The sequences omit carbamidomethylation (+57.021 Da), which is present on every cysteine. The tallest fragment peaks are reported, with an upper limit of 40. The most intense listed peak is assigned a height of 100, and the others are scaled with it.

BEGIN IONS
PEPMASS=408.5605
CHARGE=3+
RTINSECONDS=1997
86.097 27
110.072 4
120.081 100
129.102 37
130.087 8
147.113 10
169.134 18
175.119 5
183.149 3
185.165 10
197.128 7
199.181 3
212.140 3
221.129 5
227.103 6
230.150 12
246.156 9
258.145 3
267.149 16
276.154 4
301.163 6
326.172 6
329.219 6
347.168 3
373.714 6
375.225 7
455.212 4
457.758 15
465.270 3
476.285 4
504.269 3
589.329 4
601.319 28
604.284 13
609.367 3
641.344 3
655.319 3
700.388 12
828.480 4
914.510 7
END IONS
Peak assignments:
* 147.113 = y_1
* 276.154 = y_2
* 375.225 = y_3
* 504.269 = y_4
* 601.319 = y_5
* 301.163 = y_5^2+
* 700.388 = y_6
* 828.480 = y_7
* 465.270 = y_8^2+
* 129.102 = y_1-H2O
* 130.087 = y_1-NH3
* 258.145 = y_2-H2O
* 267.149 = a_2
* 169.134 = internal VP-CO
* 197.128 = internal VP
* 212.140 = internal TK-H2O
* 227.103 = internal PE
* 230.150 = internal TK
* 326.172 = internal VPE
* 329.219 = internal TKV
* 455.212 = internal PEVE
* 476.285 = internal FTKV
* 120.081 = imm(F)
Candidate sequences:
1) FFTKVPEVEK	secure
Calculated mass: 1222.6598 Da
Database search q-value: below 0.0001
Protein: Adrenodoxin reductase (FRAAL2849, Q0RLW0)
Precursor neutral mass: 1222.660 Da
Order not fixed by the main ion series: none

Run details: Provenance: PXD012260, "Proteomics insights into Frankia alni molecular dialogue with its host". Species: Frankia alni ACN14a. Enzyme: trypsin. Spectrometer: Q Exactive.